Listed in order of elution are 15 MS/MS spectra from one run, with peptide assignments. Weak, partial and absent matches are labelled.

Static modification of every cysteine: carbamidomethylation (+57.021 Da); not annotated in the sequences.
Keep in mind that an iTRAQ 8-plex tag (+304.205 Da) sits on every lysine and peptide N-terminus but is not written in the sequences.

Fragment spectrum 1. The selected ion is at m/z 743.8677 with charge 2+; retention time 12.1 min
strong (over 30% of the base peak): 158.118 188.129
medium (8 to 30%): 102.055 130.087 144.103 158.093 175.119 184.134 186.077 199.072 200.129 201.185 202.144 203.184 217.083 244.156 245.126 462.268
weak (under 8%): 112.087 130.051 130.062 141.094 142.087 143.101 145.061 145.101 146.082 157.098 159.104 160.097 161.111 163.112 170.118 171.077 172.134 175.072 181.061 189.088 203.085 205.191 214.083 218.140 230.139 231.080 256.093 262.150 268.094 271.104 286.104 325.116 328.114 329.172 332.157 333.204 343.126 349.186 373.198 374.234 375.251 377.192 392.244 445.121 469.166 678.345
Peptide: SGSGSESELSSR [0.90]
Peak assignments:
- y1, 175.12
- y2, 262.15
- y3, 349.19
- y4, 462.27
- y6, 678.35
- b1, 392.24
- y1-NH3, 158.09
- y2-NH3, 245.13
- y3-NH3, 332.16
- immonium E, 102.06
- immonium R-NH3, 112.09

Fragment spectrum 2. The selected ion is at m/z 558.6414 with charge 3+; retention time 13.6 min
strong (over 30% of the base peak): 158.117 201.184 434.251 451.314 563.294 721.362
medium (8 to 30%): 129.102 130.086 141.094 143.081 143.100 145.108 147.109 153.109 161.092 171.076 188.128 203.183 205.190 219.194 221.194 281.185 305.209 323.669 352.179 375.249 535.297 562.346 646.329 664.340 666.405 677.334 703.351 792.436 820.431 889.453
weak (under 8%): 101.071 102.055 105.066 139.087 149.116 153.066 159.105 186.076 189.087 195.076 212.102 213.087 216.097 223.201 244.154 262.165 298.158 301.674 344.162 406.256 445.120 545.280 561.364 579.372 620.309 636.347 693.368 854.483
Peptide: no reliable match
A peptide near this m/z would explain some peaks: EETGVSTSQK (3+), giving y1 451.31, b2 563.29, y2 579.37, b3 664.34, y3 666.41, b4 721.36, b5 820.43, y5 854.48

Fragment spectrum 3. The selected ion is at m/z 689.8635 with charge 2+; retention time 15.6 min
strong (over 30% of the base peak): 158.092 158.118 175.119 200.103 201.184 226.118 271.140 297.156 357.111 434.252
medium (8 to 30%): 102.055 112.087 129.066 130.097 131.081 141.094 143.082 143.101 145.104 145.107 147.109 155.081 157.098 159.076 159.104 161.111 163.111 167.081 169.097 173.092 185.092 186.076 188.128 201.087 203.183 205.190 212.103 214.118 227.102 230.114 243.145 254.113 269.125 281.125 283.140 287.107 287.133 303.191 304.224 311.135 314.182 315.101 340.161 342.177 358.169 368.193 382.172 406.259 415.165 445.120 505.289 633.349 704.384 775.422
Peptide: EAAGAAAASAER [0.99]
Peak assignments:
- y1, 175.12
- b1, 434.25
- b2, 505.29
- b4, 633.35
- b5, 704.38
- b6, 775.42
- y1-NH3, 158.09
- y2-NH3, 287.13
- y3-NH3, 358.17
- a1, 406.26
- int. AAG, 200.10
- int. AAS-H2O, 212.10
- int. AAA, 214.12
- int. AAS, 230.11
- int. AAGA, 271.14
- immonium E, 102.06
- immonium R-NH3, 112.09

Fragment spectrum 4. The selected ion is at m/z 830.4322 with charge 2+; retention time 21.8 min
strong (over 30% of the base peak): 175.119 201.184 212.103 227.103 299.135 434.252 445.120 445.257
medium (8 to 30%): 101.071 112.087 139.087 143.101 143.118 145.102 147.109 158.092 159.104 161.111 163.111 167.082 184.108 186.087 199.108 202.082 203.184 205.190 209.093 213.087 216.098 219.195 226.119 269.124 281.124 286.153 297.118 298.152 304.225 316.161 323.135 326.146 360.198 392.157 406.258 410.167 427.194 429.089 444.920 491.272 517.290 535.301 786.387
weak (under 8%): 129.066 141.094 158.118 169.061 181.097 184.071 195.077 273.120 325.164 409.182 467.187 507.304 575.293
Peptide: ETLPEPNSQGQR [0.99]
Peak assignments:
- y1, 175.12
- y3, 360.20
- y5, 575.29
- y7, 786.39
- b1, 434.25
- b2, 535.30
- y1-NH3, 158.09
- y2-NH3, 286.15
- b2-H2O, 517.29
- a1, 406.26
- a2, 507.30
- int. SQG, 273.12
- int. PNS-H2O, 281.12
- int. PNS, 299.14
- int. PNSQ, 427.19
- immonium Q, 101.07
- immonium R-NH3, 112.09

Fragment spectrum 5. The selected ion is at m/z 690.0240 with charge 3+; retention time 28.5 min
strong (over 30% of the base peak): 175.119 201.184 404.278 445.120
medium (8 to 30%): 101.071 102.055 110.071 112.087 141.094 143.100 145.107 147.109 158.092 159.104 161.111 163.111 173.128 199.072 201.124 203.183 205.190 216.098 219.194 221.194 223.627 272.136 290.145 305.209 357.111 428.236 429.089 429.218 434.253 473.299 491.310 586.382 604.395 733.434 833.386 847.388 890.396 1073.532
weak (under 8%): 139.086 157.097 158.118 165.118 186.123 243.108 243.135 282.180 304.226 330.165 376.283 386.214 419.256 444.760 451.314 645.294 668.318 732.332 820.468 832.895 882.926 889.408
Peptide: VSLESQNVGTSTDRDR [0.99]
Peak assignments:
- y1, 175.12
- y2, 290.15
- y3²⁺, 223.63
- y12²⁺, 668.32
- y15²⁺, 832.90
- b1, 404.28
- b2, 491.31
- b3, 604.40
- b4, 733.43
- b5, 820.47
- y1-NH3, 158.09
- y2-H2O, 272.14
- y3-H2O, 428.24
- y3-NH3, 429.22
- y5-NH3, 645.29
- y6-NH3, 732.33
- y7-NH3, 833.39
- y8-H2O, 889.41
- y8-NH3, 890.40
- b2-H2O, 473.30
- b3-H2O, 586.38
- a1, 376.28
- int. SLE, 330.17
- immonium Q, 101.07
- immonium E, 102.06
- immonium R-NH3, 112.09
- intact tag, 305.21

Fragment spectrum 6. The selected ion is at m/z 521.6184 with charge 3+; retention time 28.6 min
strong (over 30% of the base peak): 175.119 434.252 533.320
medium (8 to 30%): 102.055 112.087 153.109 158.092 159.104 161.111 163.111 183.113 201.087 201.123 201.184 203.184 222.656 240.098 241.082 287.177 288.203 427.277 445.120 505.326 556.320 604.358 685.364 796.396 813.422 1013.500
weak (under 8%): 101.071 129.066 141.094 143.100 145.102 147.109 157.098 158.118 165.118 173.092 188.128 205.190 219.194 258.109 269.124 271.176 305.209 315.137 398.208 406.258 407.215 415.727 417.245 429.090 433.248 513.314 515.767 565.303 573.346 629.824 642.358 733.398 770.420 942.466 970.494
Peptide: EVAEQEERLR [0.99]
Peak assignments:
- y1, 175.12
- y2, 288.20
- y3²⁺, 222.66
- y4, 573.35
- y4²⁺, 287.18
- y6²⁺, 415.73
- y8²⁺, 515.77
- y9²⁺, 565.30
- b1, 434.25
- b2, 533.32
- b3, 604.36
- b4, 733.40
- y1-NH3, 158.09
- y2-NH3, 271.18
- y3-NH3, 427.28
- y4-NH3, 556.32
- y5-NH3, 685.36
- y6-NH3, 813.42
- y6-NH3²⁺, 407.22
- y7-NH3, 942.47
- y8-NH3, 1013.50
- a1, 406.26
- a2, 505.33
- int. AE-CO, 173.09
- int. AE, 201.09
- int. EQ-H2O, 240.10
- int. EQ, 258.11
- immonium Q, 101.07
- immonium E, 102.06
- immonium R-NH3, 112.09
- intact tag, 305.21

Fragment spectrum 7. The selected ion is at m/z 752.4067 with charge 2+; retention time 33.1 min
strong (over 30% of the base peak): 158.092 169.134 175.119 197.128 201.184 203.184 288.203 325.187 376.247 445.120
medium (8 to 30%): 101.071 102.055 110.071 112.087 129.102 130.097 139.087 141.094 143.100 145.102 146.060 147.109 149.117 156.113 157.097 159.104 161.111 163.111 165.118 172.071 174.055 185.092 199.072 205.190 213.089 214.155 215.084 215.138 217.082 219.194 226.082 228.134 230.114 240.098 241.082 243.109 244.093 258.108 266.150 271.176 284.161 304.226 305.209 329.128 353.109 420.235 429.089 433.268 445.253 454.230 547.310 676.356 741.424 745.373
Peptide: AGNESPVQELR [0.99]
Peak assignments:
- y1, 175.12
- y2, 288.20
- y6, 741.42
- b1, 376.25
- b2, 433.27
- b3, 547.31
- b4, 676.36
- y1-NH3, 158.09
- y2-NH3, 271.18
- b5-H2O, 745.37
- int. SPV-H2O, 266.15
- int. SPV, 284.16
- int. PVQ, 325.19
- int. PVQE, 454.23
- immonium Q, 101.07
- immonium E, 102.06
- immonium R-NH3, 112.09
- intact tag, 305.21

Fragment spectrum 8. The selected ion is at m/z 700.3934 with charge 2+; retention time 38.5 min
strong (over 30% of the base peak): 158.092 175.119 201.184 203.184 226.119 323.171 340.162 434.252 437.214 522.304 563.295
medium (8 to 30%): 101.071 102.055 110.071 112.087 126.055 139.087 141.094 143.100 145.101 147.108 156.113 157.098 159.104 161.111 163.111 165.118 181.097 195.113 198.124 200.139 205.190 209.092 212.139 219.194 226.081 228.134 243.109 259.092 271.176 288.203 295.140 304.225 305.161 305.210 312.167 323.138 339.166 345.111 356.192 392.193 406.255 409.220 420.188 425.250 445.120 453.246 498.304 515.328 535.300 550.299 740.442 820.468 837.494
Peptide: EEPPQNLLR [0.95]
Peak assignments:
- y1, 175.12
- y2, 288.20
- y4, 515.33
- y6, 740.44
- y7, 837.49
- b1, 434.25
- b2, 563.30
- y1-NH3, 158.09
- y2-NH3, 271.18
- y4-NH3, 498.30
- y7-NH3, 820.47
- a1, 406.26
- a2, 535.30
- int. PPQ, 323.17
- int. PQN, 340.16
- int. QNL, 356.19
- int. PPQN, 437.21
- int. PQNL, 453.25
- int. PPQNL, 550.30
- immonium Q, 101.07
- immonium E, 102.06
- immonium R-NH3, 112.09
- intact tag, 305.21

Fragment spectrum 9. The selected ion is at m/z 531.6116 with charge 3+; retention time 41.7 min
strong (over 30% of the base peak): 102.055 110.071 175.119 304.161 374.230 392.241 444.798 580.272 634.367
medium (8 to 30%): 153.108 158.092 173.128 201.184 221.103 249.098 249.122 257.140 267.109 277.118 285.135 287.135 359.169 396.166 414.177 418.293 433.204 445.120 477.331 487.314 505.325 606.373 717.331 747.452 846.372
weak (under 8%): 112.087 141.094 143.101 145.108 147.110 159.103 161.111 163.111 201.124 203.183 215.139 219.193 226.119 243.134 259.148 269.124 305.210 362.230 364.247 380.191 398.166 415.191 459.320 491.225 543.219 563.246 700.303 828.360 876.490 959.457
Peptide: SIELEHFEER [0.99]
Peak assignments:
- y1, 175.12
- y2, 304.16
- y3, 433.20
- y4, 580.27
- y5, 717.33
- y5²⁺, 359.17
- y6, 846.37
- y7, 959.46
- b1, 392.24
- b2, 505.33
- b3, 634.37
- b4, 747.45
- b5, 876.49
- y1-NH3, 158.09
- y2-NH3, 287.14
- y3-H2O, 415.19
- y4-NH3, 563.25
- y5-NH3, 700.30
- y6-H2O, 828.36
- b2-H2O, 487.31
- a1, 364.25
- a2, 477.33
- a3, 606.37
- int. IE-CO, 215.14
- int. IE, 243.13
- int. EH-H2O, 249.10
- int. FE-CO, 249.12
- int. HF-CO, 257.14
- int. EH, 267.11
- int. FE, 277.12
- int. HF, 285.14
- int. LEH, 380.19
- int. EHF-H2O, 396.17
- int. EHF, 414.18
- int. EHFE, 543.22
- immonium E, 102.06
- immonium H, 110.07
- immonium R-NH3, 112.09
- intact tag, 305.21

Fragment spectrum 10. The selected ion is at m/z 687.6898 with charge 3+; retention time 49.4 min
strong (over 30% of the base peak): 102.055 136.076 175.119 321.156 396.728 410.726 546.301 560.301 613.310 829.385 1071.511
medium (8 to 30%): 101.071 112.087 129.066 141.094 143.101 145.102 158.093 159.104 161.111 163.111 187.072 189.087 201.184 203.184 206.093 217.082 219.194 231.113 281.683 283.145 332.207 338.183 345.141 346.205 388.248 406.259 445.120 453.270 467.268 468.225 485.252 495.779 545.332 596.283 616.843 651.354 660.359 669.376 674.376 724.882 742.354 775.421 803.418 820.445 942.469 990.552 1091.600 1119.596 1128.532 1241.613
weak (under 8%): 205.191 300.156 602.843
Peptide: TREELGELSEQFYR [0.99]
Peak assignments:
- y1, 175.12
- y2, 338.18
- y3, 485.25
- y4, 613.31
- y5, 742.35
- y6, 829.39
- y7, 942.47
- y8, 1071.51
- y9, 1128.53
- y10, 1241.61
- b1, 406.26
- b2²⁺, 281.68
- b3²⁺, 346.21
- b4, 820.45
- b4²⁺, 410.73
- b5²⁺, 467.27
- b6, 990.55
- b6²⁺, 495.78
- b7, 1119.60
- b7²⁺, 560.30
- b8²⁺, 616.84
- b9²⁺, 660.36
- b10²⁺, 724.88
- y1-NH3, 158.09
- y2-NH3, 321.16
- y3-NH3, 468.23
- y4-NH3, 596.28
- b2-NH3, 545.33
- b3-NH3, 674.38
- b4-NH3, 803.42
- b9-H2O²⁺, 651.35
- a7, 1091.60
- int. GE, 187.07
- int. SE-CO, 189.09
- int. SE, 217.08
- int. ELG, 300.16
- int. SEQ, 345.14
- immonium Q, 101.07
- immonium E, 102.06
- immonium R-NH3, 112.09
- immonium Y, 136.08

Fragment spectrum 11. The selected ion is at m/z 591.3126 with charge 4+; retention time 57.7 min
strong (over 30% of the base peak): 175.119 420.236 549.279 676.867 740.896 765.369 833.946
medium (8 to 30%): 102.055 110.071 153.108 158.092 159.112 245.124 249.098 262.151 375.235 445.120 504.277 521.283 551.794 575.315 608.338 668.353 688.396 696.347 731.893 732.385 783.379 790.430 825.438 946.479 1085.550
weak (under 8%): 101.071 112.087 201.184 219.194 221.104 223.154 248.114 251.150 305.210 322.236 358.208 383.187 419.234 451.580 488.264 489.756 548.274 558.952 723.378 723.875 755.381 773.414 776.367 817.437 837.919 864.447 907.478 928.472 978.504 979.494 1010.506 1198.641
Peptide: DEFSVQHIREELAELSR [0.99]
Peak assignments:
- y1, 175.12
- y2, 262.15
- y3, 375.24
- y4, 504.28
- y5, 575.32
- y6, 688.40
- y7, 817.44
- y8, 946.48
- y9²⁺, 551.79
- y10²⁺, 608.34
- y11²⁺, 676.87
- y11³⁺, 451.58
- y12²⁺, 740.90
- y13²⁺, 790.43
- y14²⁺, 833.95
- y15²⁺, 907.48
- b1, 420.24
- b2, 549.28
- b3, 696.35
- b4, 783.38
- b6, 1010.51
- b11²⁺, 837.92
- b11³⁺, 558.95
- y1-NH3, 158.09
- y2-NH3, 245.12
- y3-NH3, 358.21
- y8-H2O, 928.47
- y9-NH3, 1085.55
- y10-NH3, 1198.64
- y12-H2O²⁺, 731.89
- y12-NH3²⁺, 732.39
- y14-NH3²⁺, 825.44
- b4-H2O, 765.37
- b5-H2O, 864.45
- a2, 521.28
- a3, 668.35
- a4, 755.38
- int. HI-CO, 223.15
- int. HI, 251.15
- immonium Q, 101.07
- immonium E, 102.06
- immonium H, 110.07
- immonium R-NH3, 112.09
- intact tag, 305.21

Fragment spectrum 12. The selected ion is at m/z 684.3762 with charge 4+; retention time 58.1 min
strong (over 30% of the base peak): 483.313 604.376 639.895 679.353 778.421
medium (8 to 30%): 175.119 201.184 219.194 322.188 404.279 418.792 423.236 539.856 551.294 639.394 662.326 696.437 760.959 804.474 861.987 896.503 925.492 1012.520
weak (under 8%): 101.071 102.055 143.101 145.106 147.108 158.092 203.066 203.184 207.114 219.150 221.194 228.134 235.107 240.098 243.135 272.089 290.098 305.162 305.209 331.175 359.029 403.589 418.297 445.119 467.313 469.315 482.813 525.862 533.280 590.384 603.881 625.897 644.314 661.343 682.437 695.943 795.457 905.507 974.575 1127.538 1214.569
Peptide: VKEIEAIESDSFVQQTFR [0.99]
Peak assignments:
- y1, 175.12
- y2, 322.19
- y3, 423.24
- y4, 551.29
- y5, 679.35
- y6, 778.42
- y7, 925.49
- y8, 1012.52
- y9, 1127.54
- y10, 1214.57
- b1, 404.28
- b2²⁺, 418.79
- b3²⁺, 483.31
- b4²⁺, 539.86
- b5²⁺, 604.38
- b6²⁺, 639.90
- b7²⁺, 696.44
- b8²⁺, 760.96
- b9²⁺, 804.47
- b10²⁺, 861.99
- b11²⁺, 905.51
- y1-NH3, 158.09
- y2-NH3, 305.16
- y4-H2O, 533.28
- y5-H2O, 661.34
- y5-NH3, 662.33
- y5-H2O²⁺, 331.18
- b9-H2O²⁺, 795.46
- b11-H2O²⁺, 896.50
- int. SD, 203.07
- int. SF-CO, 207.11
- int. VQ, 228.13
- int. SF, 235.11
- int. EI, 243.14
- int. SDS-H2O, 272.09
- int. SDS, 290.10
- immonium Q, 101.07
- immonium E, 102.06
- intact tag, 305.21

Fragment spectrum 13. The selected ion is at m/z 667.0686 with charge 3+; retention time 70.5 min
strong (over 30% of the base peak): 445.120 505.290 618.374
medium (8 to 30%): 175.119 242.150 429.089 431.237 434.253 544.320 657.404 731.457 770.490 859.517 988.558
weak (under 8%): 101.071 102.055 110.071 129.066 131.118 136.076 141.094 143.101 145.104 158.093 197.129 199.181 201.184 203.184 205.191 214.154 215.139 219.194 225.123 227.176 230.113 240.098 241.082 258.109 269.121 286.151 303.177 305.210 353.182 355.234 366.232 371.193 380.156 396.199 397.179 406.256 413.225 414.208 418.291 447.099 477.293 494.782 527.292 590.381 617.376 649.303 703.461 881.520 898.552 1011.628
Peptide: EALLQELQLIIQQR [0.90]
Peak assignments:
- y1, 175.12
- y2, 303.18
- y3, 431.24
- y4, 544.32
- y5, 657.40
- y6, 770.49
- y7, 898.55
- y8, 1011.63
- b1, 434.25
- b2, 505.29
- b3, 618.37
- b4, 731.46
- b5, 859.52
- b6, 988.56
- y1-NH3, 158.09
- y2-NH3, 286.15
- y3-H2O, 413.23
- y3-NH3, 414.21
- y4-NH3, 527.29
- y7-NH3, 881.52
- a1, 406.26
- a2, 477.29
- a3, 590.38
- a4, 703.46
- int. LL-CO, 199.18
- int. LQ-CO, 214.15
- int. LL, 227.18
- int. QE-CO, 230.11
- int. QE-H2O, 240.10
- int. LQ, 242.15
- int. QE, 258.11
- int. LQE-H2O, 353.18
- int. LLQ, 355.23
- int. LQE, 371.19
- immonium Q, 101.07
- immonium E, 102.06
- intact tag, 305.21

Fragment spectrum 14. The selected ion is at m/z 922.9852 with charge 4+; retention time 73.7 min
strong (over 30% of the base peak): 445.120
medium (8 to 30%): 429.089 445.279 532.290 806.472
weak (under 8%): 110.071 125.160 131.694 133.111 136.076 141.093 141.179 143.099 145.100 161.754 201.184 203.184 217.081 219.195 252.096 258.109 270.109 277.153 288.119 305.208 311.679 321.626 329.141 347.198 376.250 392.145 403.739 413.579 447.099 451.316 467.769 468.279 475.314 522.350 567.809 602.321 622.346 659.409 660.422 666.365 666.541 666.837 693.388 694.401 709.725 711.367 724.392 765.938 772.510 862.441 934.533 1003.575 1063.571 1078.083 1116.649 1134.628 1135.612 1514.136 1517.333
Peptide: not identified

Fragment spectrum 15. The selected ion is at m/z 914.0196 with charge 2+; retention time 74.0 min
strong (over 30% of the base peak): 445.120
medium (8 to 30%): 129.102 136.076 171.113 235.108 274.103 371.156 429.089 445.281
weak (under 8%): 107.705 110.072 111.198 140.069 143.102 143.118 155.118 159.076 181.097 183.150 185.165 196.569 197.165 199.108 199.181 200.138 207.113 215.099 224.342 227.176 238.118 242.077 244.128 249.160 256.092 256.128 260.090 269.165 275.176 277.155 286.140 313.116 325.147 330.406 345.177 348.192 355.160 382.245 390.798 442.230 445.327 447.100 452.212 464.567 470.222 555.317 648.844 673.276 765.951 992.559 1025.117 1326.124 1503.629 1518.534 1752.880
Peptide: no confident match

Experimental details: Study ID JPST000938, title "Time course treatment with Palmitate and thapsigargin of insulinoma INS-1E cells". Taxonomy: Rattus rattus. Conditions of this sample: material: INS-1E insulinoma cells; strain: INS-1E. Proteolysis: trypsin. Instrument: LTQ Orbitrap Velos (fragmentation by HCD).